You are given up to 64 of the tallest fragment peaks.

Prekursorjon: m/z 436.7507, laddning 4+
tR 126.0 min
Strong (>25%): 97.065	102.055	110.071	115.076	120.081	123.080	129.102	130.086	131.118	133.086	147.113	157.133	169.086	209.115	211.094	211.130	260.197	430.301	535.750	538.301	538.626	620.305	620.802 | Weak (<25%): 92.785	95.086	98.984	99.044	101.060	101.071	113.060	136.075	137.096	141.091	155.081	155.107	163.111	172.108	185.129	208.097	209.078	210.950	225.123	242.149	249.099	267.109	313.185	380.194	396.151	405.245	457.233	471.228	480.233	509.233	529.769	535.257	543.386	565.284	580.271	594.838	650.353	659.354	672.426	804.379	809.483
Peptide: LQAIEHELHELGLLK as its M+1 isotope (90%)
Molecular formula: C79H131N21O23; Calculated mass: 1741.9727 Da; Explained intensity: 40%; Bonds covered: 10 of 14; Protein match: Glutaminyl-peptide cyclotransferase (QPCT, Q16769); Location: 271-285; Taxon: Homo sapiens; Neutral mass: 1742.974 Da (M+1 peak)
Peak assignments: {"147.113": "y1+", "110.071": "imm(H)", "129.102": "y1-H2O+", "130.086": "y1-NH3+", "430.301": "y4+", "260.197": "y2+", "102.055": "imm(E)", "594.838": "y10++", "650.353": "y11-H2O++", "242.149": "b2+", "672.426": "y6+", "543.386": "y5+", "659.354": "y11++", "225.123": "b2-NH3+", "101.071": "imm(Q)", "509.233": "internal IEHE", "405.245": "y7++", "809.483": "y7+", "396.151": "internal EHE", "313.185": "b3+", "380.194": "internal IEH", "804.379": "b7-NH3+"}

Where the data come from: In terms of species, the sample is from Homo sapiens. The protease here was trypsin. Ion dissociation was performed by HCD.